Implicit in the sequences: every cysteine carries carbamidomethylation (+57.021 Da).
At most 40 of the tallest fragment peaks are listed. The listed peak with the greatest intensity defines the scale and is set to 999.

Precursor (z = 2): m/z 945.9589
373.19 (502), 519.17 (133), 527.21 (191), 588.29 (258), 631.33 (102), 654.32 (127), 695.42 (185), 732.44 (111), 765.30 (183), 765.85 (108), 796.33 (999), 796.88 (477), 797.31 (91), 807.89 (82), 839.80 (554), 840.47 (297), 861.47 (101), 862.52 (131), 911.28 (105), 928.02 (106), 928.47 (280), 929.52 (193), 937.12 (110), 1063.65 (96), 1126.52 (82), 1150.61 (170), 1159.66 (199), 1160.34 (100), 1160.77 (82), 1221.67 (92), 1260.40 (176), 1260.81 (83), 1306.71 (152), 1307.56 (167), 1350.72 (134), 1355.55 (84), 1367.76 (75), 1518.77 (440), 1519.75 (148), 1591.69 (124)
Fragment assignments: y3 = 373.19, y5 = 588.29, y15(2+) = 796.33, y16(2+) = 839.80, y7 = 861.47, b10 = 929.52, p-H2O(2+) = 937.12, y9 = 1063.65, y10 = 1150.61, y11 = 1221.67, y12 = 1350.72, b15 = 1518.77, b15 13C = 1519.75, y15 = 1591.69
Call: LVSPGSEASTTCLSQPTR
Conf.: very high
Chemical formula: C77H131N23O30S | Precursor error: -6.4 ppm | Organism: Prymnesium parvum | Neutral mass: 1889.903 Da | Order not shown by the fragments: L1-V2, P4-S6, C12-L13, S14-Q15, P16-R18

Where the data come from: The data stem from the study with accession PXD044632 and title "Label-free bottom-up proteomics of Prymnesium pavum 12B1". The sample was prepared from Prymnesium parvum. The sample: strain: 12B1; material: lyophilized cell pellet; extract: tryptic peptides (urea/SDS lysate). The peptides come from proteins digested with trypsin. Run on Orbitrap Fusion, fragmented with CID. Fragment m/z values are accurate only to about 0.5.